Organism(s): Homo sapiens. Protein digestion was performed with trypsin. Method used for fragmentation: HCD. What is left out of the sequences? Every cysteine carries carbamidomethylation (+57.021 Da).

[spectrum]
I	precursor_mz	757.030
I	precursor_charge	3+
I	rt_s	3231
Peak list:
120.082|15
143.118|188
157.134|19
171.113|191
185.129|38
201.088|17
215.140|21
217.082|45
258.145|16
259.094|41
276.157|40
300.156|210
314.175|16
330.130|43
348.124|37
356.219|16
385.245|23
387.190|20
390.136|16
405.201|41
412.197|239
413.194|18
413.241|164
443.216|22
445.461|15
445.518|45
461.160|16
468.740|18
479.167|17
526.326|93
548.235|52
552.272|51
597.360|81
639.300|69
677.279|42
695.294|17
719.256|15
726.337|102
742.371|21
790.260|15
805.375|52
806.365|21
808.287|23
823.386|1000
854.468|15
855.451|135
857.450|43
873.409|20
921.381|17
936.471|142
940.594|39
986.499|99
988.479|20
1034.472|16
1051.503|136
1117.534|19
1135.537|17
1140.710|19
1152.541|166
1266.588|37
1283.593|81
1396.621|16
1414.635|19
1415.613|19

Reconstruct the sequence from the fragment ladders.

Precursor at m/z 757.030 and 3+, hence neutral mass 2268.068 Da.

y-ion ladder, read starting at the C-terminus, from H2O plus a proton (19.018):
y2 276.157: +257.139 = a gap that may be E + K, or R + T (this step gives no order)
y3 405.201: +129.044 = E
y4 552.272: +147.071 = F
y5 639.300: +87.028 = S
y6 726.337: +87.037 = S
y7 823.386: +97.049 = P
y8 936.471: +113.085 = L/I
y9 1051.503: +115.032 = D
y10 1152.541: +101.038 = T
y11 1283.593: +131.052 = M
y12 1414.635: +131.042 = M
Whole peptide (MH+) minus the last y ion: 854.44 = a gap, left open

We read the b series from the N-terminus, starting from a proton (1.007):
b2 171.113: +170.106 = a gap that may be A + V, or G + L/I (this step gives no order)
b3 300.156: +129.043 = E
b4 413.241: +113.085 = L/I
b5 526.326: +113.085 = L/I
b6 597.360: +71.034 = A
b8 855.451: +258.091 = tentatively E + E
b9 986.499: +131.048 = M
b10 1117.534: +131.035 = M

The steps fix [170.106]ELLA[258.091]MMTDLPSSFE[257.139], where a mass stands for residues that they leave open. I and L are not distinguished.

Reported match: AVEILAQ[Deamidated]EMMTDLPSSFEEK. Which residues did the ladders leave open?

The gap of 170.106 is AV, calculated 170.106.
The gap of 258.091 is Q[Deamidated]E, calculated 258.085.
The gap of 257.139 is EK, calculated 257.138.
The peptide's calculated mass is 2268.054 Da.

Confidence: fairly confident
Annotated peaks: {"120.08": "immonium F", "143.12": "a2", "157.13": "internal LA-CO", "171.11": "b2", "185.13": "internal LA", "201.09": "internal AQ[Deamidated]", "217.08": "internal TD", "258.15": "y2-H2O", "259.09": "internal Q[Deamidated]E", "276.16": "y2", "300.16": "b3", "314.18": "internal LAQ[Deamidated]", "330.13": "internal AQ[Deamidated]E", "348.12": "internal MTD", "356.22": "internal EIL", "385.25": "a4", "387.19": "y3-H2O", "390.14": "internal Q[Deamidated]EM", "405.20": "y3", "412.20": "y7²⁺", "413.24": "b4", "443.22": "internal LAQ[Deamidated]E", "468.74": "y8²⁺", "479.17": "internal MMTD", "526.33": "b5", "548.24": "internal PSSFE", "552.27": "y4", "597.36": "b6", "639.30": "y5", "677.28": "internal PSSFEE", "726.34": "y6", "805.38": "y7-H2O", "806.37": "y7-NH3", "823.39": "y7", "855.45": "b8", "936.47": "y8", "986.50": "b9", "1034.47": "y9-NH3", "1051.50": "y9", "1117.53": "b10", "1135.54": "y10-NH3", "1152.54": "y10", "1283.59": "y11", "1396.62": "y12-H2O", "1414.64": "y12"}